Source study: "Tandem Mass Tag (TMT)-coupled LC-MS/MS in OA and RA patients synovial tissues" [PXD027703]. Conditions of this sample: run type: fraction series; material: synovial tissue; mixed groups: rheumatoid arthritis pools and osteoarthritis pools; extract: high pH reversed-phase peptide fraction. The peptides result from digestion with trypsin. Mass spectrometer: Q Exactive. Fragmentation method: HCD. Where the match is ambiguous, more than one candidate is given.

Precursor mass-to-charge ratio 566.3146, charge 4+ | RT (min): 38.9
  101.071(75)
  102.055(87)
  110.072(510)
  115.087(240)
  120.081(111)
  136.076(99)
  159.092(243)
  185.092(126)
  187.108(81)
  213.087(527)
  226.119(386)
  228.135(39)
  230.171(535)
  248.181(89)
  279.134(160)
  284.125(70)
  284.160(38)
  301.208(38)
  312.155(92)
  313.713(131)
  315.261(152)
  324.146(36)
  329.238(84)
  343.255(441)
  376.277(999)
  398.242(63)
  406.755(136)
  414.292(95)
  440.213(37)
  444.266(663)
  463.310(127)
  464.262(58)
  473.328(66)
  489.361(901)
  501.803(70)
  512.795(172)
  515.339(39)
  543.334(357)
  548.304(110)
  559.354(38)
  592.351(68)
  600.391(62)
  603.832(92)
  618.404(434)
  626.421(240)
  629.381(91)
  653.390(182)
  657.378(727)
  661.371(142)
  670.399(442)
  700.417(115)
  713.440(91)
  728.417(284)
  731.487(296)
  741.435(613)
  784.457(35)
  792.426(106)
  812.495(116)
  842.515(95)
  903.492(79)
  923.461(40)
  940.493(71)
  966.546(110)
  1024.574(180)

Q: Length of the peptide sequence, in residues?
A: It contains 16 residues.

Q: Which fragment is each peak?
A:
376.277  y1
489.361  y2
626.421  y3
313.713  y3++
812.495  y4
406.755  y4++
464.262  y5++
1024.574  y6
512.795  y6++
548.304  y7++
329.238  b1
444.266  b2
543.334  b3
657.378  b4
728.417  b5
940.493  b7
398.242  y4-NH3++
603.832  y8-NH3++
923.461  b7-NH3
515.339  a3
629.381  a4
700.417  a5
185.092  int(PD-CO)
213.087  int(PD)
228.135  int(VQ)
284.125  int(APD)
312.155  int(PDV)
324.146  int(WH)
440.213  int(PDVQ)
101.071  imm(Q)
110.072  imm(H)
159.092  imm(W)
230.171  tag ion

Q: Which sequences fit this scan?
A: [TMT6plex]-VDVNAPDVQAPDWHLK[TMT6plex]
Est. probability: 99%

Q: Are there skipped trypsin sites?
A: Zero missed sites.

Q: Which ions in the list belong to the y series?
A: y1, y2, y3, y4, y5, y6 and y7.